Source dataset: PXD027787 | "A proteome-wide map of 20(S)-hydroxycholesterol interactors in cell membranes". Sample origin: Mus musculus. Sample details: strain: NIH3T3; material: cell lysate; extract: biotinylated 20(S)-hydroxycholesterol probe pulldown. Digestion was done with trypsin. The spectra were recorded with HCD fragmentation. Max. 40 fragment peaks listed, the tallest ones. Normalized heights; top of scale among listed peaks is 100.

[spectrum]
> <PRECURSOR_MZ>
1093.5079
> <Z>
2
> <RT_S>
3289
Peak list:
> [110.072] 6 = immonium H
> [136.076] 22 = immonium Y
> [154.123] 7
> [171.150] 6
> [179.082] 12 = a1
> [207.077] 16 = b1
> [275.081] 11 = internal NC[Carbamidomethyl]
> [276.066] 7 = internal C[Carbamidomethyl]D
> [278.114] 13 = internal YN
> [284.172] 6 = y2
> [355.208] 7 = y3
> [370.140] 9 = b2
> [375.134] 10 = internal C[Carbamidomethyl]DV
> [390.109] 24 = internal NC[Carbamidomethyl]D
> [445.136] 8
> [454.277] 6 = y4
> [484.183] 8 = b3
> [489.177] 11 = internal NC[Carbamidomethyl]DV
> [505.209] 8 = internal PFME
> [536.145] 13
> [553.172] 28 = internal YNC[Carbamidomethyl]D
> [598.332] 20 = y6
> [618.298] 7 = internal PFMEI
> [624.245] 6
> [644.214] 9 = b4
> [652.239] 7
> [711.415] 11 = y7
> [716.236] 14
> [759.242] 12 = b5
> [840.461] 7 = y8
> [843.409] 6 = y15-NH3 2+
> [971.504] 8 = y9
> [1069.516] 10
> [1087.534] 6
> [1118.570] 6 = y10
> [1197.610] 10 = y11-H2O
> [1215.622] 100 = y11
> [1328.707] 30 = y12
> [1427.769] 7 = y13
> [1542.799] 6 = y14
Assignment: [Carbamyl]-YYNC[Carbamidomethyl]DVLPFMEIGSVAHK
Match probability: 90%
Chemical formula: C98H144N24O29S2
Bonds covered: 15 of 17
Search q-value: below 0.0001
Neutral mass: 2185.001 Da
Residues whose order the peaks leave open: G13-S14, H17-K18